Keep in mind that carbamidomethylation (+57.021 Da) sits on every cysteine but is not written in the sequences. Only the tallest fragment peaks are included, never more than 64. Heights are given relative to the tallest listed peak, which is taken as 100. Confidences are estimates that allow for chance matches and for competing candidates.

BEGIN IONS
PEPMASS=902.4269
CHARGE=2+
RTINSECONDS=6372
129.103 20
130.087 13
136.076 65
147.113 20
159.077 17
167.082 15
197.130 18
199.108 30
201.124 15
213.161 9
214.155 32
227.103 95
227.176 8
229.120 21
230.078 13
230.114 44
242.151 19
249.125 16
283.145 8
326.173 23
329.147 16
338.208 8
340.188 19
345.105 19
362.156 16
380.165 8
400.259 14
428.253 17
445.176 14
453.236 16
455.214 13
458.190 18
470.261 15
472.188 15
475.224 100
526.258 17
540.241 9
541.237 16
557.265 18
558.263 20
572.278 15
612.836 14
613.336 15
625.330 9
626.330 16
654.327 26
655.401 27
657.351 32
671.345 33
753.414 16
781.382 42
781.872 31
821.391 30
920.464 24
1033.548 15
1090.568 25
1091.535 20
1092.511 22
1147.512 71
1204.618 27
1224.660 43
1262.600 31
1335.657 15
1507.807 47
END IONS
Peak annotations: {"y1-H2O": 129.103, "y1-NH3": 130.087, "y1": 147.113, "y14++": 781.382, "y7": 821.391, "y8": 920.464, "y9": 1033.548, "y10": 1090.568, "y11": 1204.618, "y12": 1335.657}
Leading candidate: [Acetyl]-AEPEMNGLVEEESTVK
Confidence in the match: strong, 90%
Molecular formula: C75H122N18O31S; Mass error: +8.2 ppm; Backbone bonds with an ion: 8 of 15; Source protein: Titin-like (NEMVEDRAFT_v1g198679, A7RL36); Protein positions: 2-17; Taxon: Nematostella vectensis; Precursor neutral mass: 1802.839 Da; Order not shown by the fragments: A1-E2, P3-E4, E10-V15

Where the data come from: Biological source: Nematostella vectensis. The study asks how abiotic stress affects venom (toxin) production in the sea anemone Nematostella vectensis from populations along a latitudinal cline. For proteomics, female polyps from a Massachusetts and a North Carolina population were exposed to a combined stress (heat, salinity, UV) or kept at control conditions, and their proteomes were compared by label-free quantification, with control and stress samples run in pairs and technical triplicates. Sample details: material: whole polyps (3 females pooled); strain: North Carolina population; treatment: control (20 °C, normal conditions). The proteins underwent trypsin digestion. Spectra were acquired by HCD fragmentation; the instrument was Q Exactive.